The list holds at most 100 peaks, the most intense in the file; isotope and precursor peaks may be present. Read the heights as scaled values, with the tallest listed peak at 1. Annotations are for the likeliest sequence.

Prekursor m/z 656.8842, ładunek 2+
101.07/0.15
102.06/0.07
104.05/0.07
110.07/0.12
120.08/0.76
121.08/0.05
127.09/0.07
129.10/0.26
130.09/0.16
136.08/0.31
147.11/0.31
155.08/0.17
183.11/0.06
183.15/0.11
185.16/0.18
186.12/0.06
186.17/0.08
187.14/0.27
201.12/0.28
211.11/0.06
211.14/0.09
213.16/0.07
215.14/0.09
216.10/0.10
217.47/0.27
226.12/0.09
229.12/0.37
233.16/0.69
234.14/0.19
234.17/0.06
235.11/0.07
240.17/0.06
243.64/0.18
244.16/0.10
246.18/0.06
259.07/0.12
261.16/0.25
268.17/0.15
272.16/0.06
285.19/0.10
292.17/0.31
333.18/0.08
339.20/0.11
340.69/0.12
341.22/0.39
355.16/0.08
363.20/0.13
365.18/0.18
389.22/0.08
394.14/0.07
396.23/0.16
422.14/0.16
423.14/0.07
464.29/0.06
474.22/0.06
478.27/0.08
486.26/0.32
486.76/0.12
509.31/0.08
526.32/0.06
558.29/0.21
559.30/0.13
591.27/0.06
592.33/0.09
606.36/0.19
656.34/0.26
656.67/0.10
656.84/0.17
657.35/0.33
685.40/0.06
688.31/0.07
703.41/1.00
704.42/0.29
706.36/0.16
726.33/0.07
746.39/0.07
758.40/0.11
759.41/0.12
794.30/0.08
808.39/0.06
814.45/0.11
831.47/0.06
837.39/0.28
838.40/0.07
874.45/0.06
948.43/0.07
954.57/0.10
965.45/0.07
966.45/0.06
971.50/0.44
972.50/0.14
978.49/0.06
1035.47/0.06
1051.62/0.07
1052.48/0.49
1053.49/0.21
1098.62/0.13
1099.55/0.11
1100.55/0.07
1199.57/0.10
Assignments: y1+ = 147.11, y2+ = 244.16, y3+ = 341.22, y5+ = 509.31, y6+ = 606.36, y7+ = 703.41, y8+ = 831.47, y11+ = 1098.62, b2+ = 215.14, b3+ = 272.16, y1-H2O+ = 129.10, y1-NH3+ = 130.09, y8-NH3+ = 814.45, b5-H2O+ = 464.29, a2+ = 187.14, int(LGP) = 268.17, int(PPP) = 292.17, int(PLQ) = 339.20, int(PPPA) = 363.20, int(GPLQ) = 396.23, imm Q = 101.07, y7+ iso1 = 704.42
Candidate: TLGPLQPPPAPPK, probability 99%
Modifications: none
Mass error: -0.9 ppm
Cleavages seen: 9 of 12
Taxon: Mus musculus
Stretches of unproven order: T1-L2, P4-L5, P9-A10

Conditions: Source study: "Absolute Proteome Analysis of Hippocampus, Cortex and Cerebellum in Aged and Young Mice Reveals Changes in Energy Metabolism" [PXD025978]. Sample organism: Mus musculus. The sample: strain: C57BL/10J; extract: SDS lysate, MED FASP LysC and trypsin digest. The proteins had been digested by trypsin. Instrument: Q Exactive HF; fragmentation: HCD.